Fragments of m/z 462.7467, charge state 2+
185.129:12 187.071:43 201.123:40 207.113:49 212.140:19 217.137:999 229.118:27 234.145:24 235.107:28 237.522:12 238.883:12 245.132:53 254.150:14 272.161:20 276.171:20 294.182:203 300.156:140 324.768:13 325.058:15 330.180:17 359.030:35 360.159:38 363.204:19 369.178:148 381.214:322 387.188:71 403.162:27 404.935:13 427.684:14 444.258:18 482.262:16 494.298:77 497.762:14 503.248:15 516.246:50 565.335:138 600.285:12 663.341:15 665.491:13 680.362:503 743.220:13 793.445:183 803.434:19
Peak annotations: {"217.137": "a2", "680.362": "y6", "381.214": "y3", "294.182": "y2", "793.445": "y7", "300.156": "int. IDA", "565.335": "y5", "494.298": "y4", "387.188": "int. DAIS", "245.132": "b2", "207.113": "int. SF-CO", "187.071": "int. DA", "201.123": "int. IS", "360.159": "b3", "235.107": "int. SF", "229.118": "int. ID", "276.171": "y2-H2O", "272.161": "int. AIS", "363.204": "y3-H2O", "663.341": "y6-NH3", "254.150": "int. AIS-H2O", "185.129": "int. AI"}
Best candidate: MIDAISFK
Match confidence: 99%
Formula: C42H69N9O12S
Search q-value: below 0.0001
From protein: Methylthioribose-1-phosphate isomerase (mtnA, Q8KBH1)
Position in protein: 1-8
Measured neutral mass: 923.479 Da

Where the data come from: The sample comes from Chlorobaculum tepidum TLS. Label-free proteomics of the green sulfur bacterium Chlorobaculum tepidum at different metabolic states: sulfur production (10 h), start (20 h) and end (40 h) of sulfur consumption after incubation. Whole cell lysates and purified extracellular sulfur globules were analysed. Experimental condition: material: whole cell lysate; time: 40 hours post incubation. enzyme=trypsin. Fragmentation | HCD.